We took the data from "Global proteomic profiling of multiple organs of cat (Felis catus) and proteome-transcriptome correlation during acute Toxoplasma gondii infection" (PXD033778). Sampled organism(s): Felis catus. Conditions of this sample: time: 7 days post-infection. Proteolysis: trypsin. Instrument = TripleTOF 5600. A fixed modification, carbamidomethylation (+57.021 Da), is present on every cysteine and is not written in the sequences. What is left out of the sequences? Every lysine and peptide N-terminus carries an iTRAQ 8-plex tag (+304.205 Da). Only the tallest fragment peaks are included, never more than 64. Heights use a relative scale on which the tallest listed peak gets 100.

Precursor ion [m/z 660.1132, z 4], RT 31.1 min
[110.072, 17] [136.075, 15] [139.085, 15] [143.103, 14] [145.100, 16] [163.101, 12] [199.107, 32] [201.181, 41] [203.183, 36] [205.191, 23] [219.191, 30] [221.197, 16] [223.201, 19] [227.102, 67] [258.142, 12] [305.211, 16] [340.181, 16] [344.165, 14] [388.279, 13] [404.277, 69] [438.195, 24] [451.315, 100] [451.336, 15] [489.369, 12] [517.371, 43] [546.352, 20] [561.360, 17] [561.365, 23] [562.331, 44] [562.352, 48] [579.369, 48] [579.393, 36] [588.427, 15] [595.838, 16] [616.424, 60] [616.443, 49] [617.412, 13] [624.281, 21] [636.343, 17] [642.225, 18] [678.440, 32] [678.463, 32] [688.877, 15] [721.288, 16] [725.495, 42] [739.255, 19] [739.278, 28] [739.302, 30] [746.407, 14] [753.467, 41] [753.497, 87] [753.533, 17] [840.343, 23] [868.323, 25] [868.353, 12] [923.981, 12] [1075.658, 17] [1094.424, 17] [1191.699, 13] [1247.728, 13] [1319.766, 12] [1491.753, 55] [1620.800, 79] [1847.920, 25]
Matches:
1. VLVHPPQDGEDEPELVQK [99%]
PTMs: only the fixed ones; Elemental formula: C103[13C]14H189N29[15N]2O37; Calculated mass: 2636.4271 Da; Precursor mass error: -1.3 ppm; Intensity explained: 45%; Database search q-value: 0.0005; Measured neutral mass: 2636.424 Da; Residues whose order the peaks leave open: P5-Q7, P13-L15
Ion assignments: 110.072 (imm H) | 305.211 (tag ion) | 404.277 (b1) | 438.195 (internal-PPQD) | 451.315 (y1) | 489.369 (a2) | 517.371 (b2) | 561.365 (y2-H2O) | 562.352 (y2-NH3) | 579.369 (y2) | 588.427 (a3) | 595.838 (b8++) | 616.443 (b3) | 678.440 (y3) | 688.877 (b10++) | 725.495 (a4) | 753.497 (b4) | 1075.658 (b7) | 1247.728 (b9) | 1491.753 (b11) | 1620.800 (b12)